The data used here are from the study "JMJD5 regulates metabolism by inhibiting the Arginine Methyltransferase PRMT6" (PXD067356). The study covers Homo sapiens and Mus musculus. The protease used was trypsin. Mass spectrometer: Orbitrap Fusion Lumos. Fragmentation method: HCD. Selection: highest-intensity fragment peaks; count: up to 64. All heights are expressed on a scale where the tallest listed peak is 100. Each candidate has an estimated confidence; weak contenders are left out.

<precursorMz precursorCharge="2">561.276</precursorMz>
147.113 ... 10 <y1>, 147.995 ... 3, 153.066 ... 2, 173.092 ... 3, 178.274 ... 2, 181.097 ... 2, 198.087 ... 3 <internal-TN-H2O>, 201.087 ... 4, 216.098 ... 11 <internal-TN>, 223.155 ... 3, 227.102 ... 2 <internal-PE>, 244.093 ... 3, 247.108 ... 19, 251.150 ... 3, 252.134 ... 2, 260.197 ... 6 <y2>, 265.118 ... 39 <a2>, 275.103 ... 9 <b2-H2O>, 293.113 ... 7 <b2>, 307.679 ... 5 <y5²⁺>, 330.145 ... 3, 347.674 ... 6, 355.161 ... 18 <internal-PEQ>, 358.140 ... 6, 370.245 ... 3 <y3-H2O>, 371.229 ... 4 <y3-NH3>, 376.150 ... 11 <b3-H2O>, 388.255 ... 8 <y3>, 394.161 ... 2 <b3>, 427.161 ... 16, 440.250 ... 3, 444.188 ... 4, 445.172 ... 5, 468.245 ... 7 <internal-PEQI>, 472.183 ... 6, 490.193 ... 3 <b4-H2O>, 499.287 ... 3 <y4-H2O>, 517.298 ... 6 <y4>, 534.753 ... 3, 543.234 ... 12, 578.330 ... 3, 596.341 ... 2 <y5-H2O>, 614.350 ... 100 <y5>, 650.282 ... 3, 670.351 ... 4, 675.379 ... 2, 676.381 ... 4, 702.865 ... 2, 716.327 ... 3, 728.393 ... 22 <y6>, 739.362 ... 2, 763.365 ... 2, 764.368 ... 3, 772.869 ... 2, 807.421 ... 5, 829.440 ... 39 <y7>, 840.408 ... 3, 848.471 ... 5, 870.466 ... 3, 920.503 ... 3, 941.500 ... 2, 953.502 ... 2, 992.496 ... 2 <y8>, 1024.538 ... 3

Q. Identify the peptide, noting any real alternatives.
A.
1. EYTNPEQIK: 99%

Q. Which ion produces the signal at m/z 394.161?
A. The peak at m/z 394.161 is assigned to b3, which represents the first 3 residues (EYT), charge 1+.

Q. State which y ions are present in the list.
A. y1, y2, y3, y4, y5, y6, y7 and y8.

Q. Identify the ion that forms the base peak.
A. For m/z 614.350, the assignment is y5: the last 5 residues (PEQIK), charge 1+.

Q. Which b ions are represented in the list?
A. b2 and b3.